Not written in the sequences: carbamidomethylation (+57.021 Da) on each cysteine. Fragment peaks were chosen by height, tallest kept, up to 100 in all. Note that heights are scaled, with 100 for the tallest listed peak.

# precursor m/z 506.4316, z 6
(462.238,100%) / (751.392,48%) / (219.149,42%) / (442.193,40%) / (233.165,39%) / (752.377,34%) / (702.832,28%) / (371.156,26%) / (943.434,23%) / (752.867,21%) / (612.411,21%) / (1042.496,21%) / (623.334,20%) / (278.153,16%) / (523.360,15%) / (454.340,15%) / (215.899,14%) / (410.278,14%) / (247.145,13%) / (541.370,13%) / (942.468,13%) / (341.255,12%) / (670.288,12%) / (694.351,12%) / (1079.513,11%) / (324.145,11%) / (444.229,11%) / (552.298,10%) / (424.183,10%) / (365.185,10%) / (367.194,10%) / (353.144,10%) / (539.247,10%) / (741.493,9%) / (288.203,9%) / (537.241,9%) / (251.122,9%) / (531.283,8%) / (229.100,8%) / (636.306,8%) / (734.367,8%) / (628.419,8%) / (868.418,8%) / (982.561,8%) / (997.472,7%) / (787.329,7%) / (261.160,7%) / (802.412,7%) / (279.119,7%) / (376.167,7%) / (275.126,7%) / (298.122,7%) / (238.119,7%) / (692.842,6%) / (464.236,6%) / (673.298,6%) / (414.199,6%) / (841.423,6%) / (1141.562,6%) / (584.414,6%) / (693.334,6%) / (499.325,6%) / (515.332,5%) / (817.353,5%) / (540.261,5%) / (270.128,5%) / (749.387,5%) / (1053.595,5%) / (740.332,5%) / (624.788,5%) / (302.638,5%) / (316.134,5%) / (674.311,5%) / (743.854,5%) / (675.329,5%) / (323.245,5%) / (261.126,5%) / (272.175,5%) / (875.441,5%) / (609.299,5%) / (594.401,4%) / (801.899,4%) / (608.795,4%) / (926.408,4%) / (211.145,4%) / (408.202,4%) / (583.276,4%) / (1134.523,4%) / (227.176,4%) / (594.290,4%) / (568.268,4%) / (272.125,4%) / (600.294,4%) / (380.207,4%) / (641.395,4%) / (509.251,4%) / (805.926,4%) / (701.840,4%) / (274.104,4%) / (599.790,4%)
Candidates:
- KVIISAPSADAPMFVVGVNHEKYDPSMK via the M+3 peak: 99%
PTMs: none
Molecular formula: C136H216N34O40S2
Monoisotopic mass: 3029.5354 Da
Backbone bonds with an ion: 18 of 27
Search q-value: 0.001
Taxon: Echinococcus multilocularis
Residues whose order the peaks leave open: K1-I3, P7-D10, P12-M13, G17-V18, Y23-D24, M27-K28
Assigned peaks: y2 at 278.153; y3 at 365.185; y4 at 462.238; y6 at 740.332; y7 at 868.418; y8 at 997.472; y9 at 1134.523; y10++ at 624.788; y12++ at 702.832; y13++ at 752.377; y14++ at 801.899; y15++ at 875.441; b3 at 341.255; b4 at 454.340; b5 at 541.370; b6 at 612.411; b10 at 982.561; b11 at 1053.595; y2-NH3 at 261.126; y4-H2O at 444.229; y13-NH3++ at 743.854; b2-NH3 at 211.145; b3-H2O at 323.245; b5-H2O at 523.360; b6-H2O at 594.401; a6 at 584.414; internal SAD at 274.104; internal PSM-H2O at 298.122; internal PSM at 316.134; internal PSAD at 371.156; internal PMF at 376.167; internal GVNH at 408.202; internal PSADA at 442.193; internal PSADAP at 539.247

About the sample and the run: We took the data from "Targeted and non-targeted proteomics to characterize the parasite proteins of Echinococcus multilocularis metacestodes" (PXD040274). Source organism: Echinococcus multilocularis. Sample conditions: material: metacestode vesicle tissue; method: nanoLC C18, Q Exactive, data-dependent label-free. Protease: trypsin. Fragment ions were generated by HCD.